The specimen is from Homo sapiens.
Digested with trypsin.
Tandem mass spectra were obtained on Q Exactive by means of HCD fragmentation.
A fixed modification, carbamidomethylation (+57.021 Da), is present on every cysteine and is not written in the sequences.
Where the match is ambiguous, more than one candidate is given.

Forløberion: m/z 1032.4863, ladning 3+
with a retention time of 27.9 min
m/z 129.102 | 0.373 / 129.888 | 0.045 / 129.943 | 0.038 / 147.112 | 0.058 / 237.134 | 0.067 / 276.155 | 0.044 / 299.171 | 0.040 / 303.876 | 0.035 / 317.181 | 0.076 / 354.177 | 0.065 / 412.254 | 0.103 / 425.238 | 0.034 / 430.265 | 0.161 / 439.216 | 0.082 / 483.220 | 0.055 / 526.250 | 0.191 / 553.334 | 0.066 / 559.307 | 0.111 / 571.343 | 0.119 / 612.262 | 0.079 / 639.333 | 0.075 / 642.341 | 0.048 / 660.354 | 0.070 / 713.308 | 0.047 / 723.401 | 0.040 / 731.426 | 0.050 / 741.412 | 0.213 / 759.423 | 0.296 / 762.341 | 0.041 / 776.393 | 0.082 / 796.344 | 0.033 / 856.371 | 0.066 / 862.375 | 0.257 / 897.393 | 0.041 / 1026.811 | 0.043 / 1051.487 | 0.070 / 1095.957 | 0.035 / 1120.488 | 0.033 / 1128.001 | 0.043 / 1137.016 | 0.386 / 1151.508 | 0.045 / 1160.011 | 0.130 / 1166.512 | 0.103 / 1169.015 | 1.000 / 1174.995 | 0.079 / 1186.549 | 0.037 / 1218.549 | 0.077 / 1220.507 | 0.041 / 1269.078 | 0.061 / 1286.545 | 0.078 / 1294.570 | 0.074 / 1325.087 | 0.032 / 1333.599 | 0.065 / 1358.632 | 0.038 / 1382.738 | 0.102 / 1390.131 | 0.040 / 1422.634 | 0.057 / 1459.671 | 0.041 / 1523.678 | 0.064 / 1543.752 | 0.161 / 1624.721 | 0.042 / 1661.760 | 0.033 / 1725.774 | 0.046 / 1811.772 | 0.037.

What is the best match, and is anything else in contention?
STKLETVPGAQEETTTQQDQM(+15.99)HLSYEK, near certain, 99%

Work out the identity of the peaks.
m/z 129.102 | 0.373 y1-18 / 129.888 | 0.045 ? / 129.943 | 0.038 ? / 147.112 | 0.058 y1 / 237.134 | 0.067 ? / 276.155 | 0.044 y2 / 299.171 | 0.040 b3-18 / 303.876 | 0.035 ? / 317.181 | 0.076 b3 / 354.177 | 0.065 int PGAQ / 412.254 | 0.103 b4-18 / 425.238 | 0.034 ? / 430.265 | 0.161 b4 / 439.216 | 0.082 y3 / 483.220 | 0.055 int PGAQE / 526.250 | 0.191 y4 / 553.334 | 0.066 ? / 559.307 | 0.111 b5 / 571.343 | 0.119 ? / 612.262 | 0.079 int PGAQEE / 639.333 | 0.075 y5 / 642.341 | 0.048 b6-18 / 660.354 | 0.070 b6 / 713.308 | 0.047 ? / 723.401 | 0.040 ? / 731.426 | 0.050 a7 / 741.412 | 0.213 b7-18 / 759.423 | 0.296 b7 / 762.341 | 0.041 y12^2 / 776.393 | 0.082 y6 / 796.344 | 0.033 ? / 856.371 | 0.066 ? / 862.375 | 0.257 ? / 897.393 | 0.041 ? / 1026.811 | 0.043 precursor-17^3 / 1051.487 | 0.070 y8 / 1095.957 | 0.035 ? / 1120.488 | 0.033 y19^2 / 1128.001 | 0.043 ? / 1137.016 | 0.386 y20-64^2 / 1151.508 | 0.045 ? / 1160.011 | 0.130 y20-18^2 / 1166.512 | 0.103 y9 / 1169.015 | 1.000 y20^2 / 1174.995 | 0.079 ? / 1186.549 | 0.037 y21-64^2 / 1218.549 | 0.077 y21^2 / 1220.507 | 0.041 ? / 1269.078 | 0.061 y22^2 / 1286.545 | 0.078 ? / 1294.570 | 0.074 y10 / 1325.087 | 0.032 y23-17^2 / 1333.599 | 0.065 y23^2 / 1358.632 | 0.038 y11-64 / 1382.738 | 0.102 ? / 1390.131 | 0.040 y24^2 / 1422.634 | 0.057 y11 / 1459.671 | 0.041 y12-64 / 1523.678 | 0.064 y12 / 1543.752 | 0.161 ? / 1624.721 | 0.042 y13 / 1661.760 | 0.033 ? / 1725.774 | 0.046 y14 / 1811.772 | 0.037 ?.

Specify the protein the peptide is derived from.
Titin (TTN, Q8WZ42), residues 574 to 600.